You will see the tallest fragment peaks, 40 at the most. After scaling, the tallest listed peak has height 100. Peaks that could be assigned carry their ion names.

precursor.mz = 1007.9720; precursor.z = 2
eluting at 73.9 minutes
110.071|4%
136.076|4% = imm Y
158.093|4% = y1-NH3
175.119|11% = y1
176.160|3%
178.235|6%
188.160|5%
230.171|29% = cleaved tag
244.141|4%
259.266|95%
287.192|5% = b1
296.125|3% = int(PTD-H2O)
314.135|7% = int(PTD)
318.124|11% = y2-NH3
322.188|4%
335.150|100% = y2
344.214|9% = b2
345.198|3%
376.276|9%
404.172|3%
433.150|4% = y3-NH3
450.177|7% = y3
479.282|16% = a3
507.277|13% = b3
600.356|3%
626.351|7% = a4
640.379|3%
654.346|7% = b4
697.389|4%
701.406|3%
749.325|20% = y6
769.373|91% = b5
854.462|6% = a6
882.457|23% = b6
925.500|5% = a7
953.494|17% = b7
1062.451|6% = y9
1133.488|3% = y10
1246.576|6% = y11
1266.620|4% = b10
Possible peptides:
  [TMT6plex]-GGYFDLAPTDLGEN[Deamidated]C[Carbamidomethyl]R, probability 99%
Elemental formula: C84[13C]4H132N21[15N]O30S | Error: -0.5 ppm | Bond coverage: 11 of 15 | Protein match: Glutamine synthetase (glnA, P12425) | Residues: 154-169 | Protein's organism: Bacillus subtilis | Order not fixed by the main ion series: P8-D10, L11-E13

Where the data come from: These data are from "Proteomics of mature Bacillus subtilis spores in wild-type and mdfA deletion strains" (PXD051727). Species sampled: Bacillus subtilis PY79. The study asks how metabolic differentiation during sporulation, which depends on the mdfA (yjbA) gene, affects the proteome of mature Bacillus subtilis spores. Wild-type and mdfA deletion spores were labelled with two TMT10plex tags (129C and 130N), combined, and split into eight high-pH reversed-phase fractions. Recorded for this sample: strain: PY79; material: mature spores; extract: high pH reversed-phase peptide fraction; fraction: 2. The peptides result from digestion with trypsin. Instrument | Orbitrap Fusion.